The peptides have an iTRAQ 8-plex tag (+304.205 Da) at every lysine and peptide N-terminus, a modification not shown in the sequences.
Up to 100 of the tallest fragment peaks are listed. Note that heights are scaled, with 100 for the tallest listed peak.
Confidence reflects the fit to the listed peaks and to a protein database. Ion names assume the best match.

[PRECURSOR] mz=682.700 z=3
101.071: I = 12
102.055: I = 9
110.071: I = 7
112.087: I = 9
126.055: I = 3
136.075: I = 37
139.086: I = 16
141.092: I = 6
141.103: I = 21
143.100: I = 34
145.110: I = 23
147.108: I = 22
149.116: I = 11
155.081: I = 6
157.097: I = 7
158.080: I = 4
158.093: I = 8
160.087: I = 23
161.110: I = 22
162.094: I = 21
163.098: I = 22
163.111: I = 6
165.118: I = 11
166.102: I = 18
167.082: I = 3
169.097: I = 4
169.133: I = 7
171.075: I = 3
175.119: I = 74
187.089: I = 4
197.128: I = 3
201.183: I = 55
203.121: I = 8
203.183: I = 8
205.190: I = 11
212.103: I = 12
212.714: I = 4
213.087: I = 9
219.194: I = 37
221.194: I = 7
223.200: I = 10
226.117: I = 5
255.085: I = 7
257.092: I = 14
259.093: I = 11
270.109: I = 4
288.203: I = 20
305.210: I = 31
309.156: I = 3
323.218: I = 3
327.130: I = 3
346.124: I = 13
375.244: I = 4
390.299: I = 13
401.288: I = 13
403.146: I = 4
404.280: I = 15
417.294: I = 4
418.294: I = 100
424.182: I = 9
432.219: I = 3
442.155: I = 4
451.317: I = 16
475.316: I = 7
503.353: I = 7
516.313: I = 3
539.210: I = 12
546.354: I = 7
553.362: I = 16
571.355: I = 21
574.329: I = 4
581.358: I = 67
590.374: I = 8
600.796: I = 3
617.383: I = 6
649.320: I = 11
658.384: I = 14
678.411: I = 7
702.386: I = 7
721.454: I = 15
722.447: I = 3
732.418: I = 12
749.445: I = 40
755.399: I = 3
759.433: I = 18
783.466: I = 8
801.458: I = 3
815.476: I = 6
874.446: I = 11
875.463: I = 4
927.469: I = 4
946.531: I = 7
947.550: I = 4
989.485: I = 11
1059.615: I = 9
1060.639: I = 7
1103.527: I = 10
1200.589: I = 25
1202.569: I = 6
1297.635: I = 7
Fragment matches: y1 +R 175.119; y2 +L 288.203; y5 +PVS 571.355; y6 +S 658.384; y7 +T 759.433; y9 +DD 989.485; y10 +N 1103.527; y11 +P 1200.589; y11^2 600.796; y12 +P 1297.635; y12^2 649.320; b1 +L 418.294; b2 +Y 581.358; b3 +P 678.411; b4 +A 749.445; y1-NH3 158.093; a1 390.299; a2 553.362; a4 721.454; int(PPN) 309.156; int(PND) 327.130; int(PPND) 424.182; int(PNDD) 442.155; int(PPNDD) 539.210; imm R-NH3 112.087; imm Y 136.075; cleaved tag 305.210
Top candidate: LYPAPPNDDTSPVSLR - almost certain, 99%
PTMs: only the fixed ones | Chemical formula: C84[13C]7H144N23[15N]O29 | Source protein: Transketolase (A0A3Q1EX22) | Residues: 285-300 | Organism: Acanthochromis polyacanthus | Neutral mass: 2045.078 Da | Order not fixed by the main ion series: P12-S14

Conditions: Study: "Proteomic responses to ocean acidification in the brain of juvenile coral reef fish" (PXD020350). Taxonomy: Acanthochromis polyacanthus. Conditions of this sample: material: whole brain; time: juvenile, 5 weeks old; extract: protein, tryptic peptides, SCX fractionated; mixed channels: control and elevated CO2 (short-term, long-term, inter-generational) for sensitive and tolerant parental phenotypes. Cleaved with trypsin. The instrument in this experiment was Q Exactive HF.